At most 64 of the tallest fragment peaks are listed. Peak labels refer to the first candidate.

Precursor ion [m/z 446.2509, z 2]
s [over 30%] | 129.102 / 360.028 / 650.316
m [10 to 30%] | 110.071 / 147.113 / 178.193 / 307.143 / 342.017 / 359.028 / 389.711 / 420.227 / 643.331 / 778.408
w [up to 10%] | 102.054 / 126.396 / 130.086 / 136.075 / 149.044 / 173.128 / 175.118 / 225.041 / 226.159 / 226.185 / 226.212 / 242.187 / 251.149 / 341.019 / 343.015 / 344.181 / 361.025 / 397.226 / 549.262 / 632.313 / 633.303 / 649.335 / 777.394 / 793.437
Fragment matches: 147.113 -> y(1), 307.143 -> y(2), 420.227 -> y(3), 549.262 -> y(4), 650.316 -> y(5), 778.408 -> y(6), 389.711 -> y(6)++, 242.187 -> b(2), 129.102 -> y(1)-H2O, 130.086 -> y(1)-NH3, 632.313 -> y(5)-H2O, 344.181 -> internal TEL, 102.054 -> imm E
Candidate sequences:
* IKTELC[Carbamidomethyl]K, probability 99%
Molecular formula: C38H70N10O12S | Theoretical neutral mass: 890.4895 Da | Error: -2.6 ppm | Backbone bonds with an ion: 6 of 6 | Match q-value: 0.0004 | Protein match: Golgi apparatus protein 1 (GLG1, Q92896) | Observed mass: 890.487 Da | Order not fixed by the main ion series: none

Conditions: The material is from Homo sapiens. Recorded for this sample: material: retinal pigment epithelium, organelle-enriched fraction; clinical group: no AMD (Minnesota Grading System stage 1). Cleavage enzyme: trypsin. Note that the instrument was Orbitrap Fusion Lumos.